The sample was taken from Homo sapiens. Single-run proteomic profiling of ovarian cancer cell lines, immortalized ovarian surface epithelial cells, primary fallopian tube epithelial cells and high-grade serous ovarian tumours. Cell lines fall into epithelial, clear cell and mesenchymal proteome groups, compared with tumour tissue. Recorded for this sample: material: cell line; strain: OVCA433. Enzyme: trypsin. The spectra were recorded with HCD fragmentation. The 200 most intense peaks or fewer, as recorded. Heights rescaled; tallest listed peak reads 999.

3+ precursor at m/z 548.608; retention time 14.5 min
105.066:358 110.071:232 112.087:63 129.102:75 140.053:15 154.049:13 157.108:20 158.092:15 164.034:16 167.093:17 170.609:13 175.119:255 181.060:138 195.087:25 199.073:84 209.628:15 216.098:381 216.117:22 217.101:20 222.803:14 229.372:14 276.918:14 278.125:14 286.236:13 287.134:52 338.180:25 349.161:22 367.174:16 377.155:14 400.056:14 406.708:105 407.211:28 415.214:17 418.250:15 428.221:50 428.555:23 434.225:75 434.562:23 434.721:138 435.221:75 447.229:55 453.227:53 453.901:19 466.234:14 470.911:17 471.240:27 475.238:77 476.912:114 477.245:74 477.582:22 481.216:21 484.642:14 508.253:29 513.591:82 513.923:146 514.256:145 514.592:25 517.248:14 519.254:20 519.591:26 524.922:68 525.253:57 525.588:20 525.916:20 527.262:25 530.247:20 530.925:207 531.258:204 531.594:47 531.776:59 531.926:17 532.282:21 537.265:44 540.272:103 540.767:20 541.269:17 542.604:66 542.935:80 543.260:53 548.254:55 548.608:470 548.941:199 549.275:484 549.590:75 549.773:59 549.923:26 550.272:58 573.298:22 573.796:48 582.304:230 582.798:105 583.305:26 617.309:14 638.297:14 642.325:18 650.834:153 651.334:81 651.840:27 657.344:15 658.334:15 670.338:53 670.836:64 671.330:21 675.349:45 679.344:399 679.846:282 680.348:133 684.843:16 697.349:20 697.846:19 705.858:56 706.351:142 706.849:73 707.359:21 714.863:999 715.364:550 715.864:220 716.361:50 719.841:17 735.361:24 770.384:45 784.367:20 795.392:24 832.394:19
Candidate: SQAGHTLHHQESRR, probability 99%
PTMs: none
Chemical formula: C66H106N28O22
Intensity explained: 63%
Taxon: Homo sapiens
Fragment assignments:
y12²⁺	714.863
y12²⁺ iso1	715.364
prec³⁺	548.608
y11²⁺	679.344
b2	216.098
y11²⁺ iso1	679.846
y1	175.119
imm(H)	110.071
y9²⁺	582.304
y12²⁺ iso2	715.864
prec³⁺ iso1	548.941
y10²⁺	650.834
y12-NH3²⁺	706.351
y11²⁺ iso2	680.348
y12³⁺	476.912
y6²⁺	406.708
b2-NH3	199.073
y10²⁺ iso1	651.334
prec-NH3³⁺	542.935
y7²⁺	475.238
y12³⁺ iso1	477.245
y12-NH3²⁺ iso1	706.849
prec-H2O³⁺	542.604
y11-NH3²⁺	670.836
imm(R-NH3)	112.087
y8²⁺	531.776
y12-H2O²⁺	705.858
y11-H2O²⁺	670.338
b3	287.134
y12²⁺ iso3	716.361
y9-NH3²⁺	573.796
y5	675.349
y13-NH3²⁺	770.384
y6²⁺ iso1	407.211
y10²⁺ iso2	651.840
y5²⁺	338.180
GH internal	195.087
y6-NH3	795.392
b13²⁺	735.361
y9-H2O²⁺	573.298
y12³⁺ iso2	477.582
y8²⁺ iso1	532.282
b5	481.216
b2 iso1	217.101
y1-H2O	157.108
b8	832.394
y10-NH3²⁺	642.325
GH-CO internal	167.093
AGHT internal	367.174
y5-NH3	658.334
y3²⁺	209.628
y1-NH3	158.092
y3	418.250
y5-H2O	657.344
y7-H2O²⁺	466.234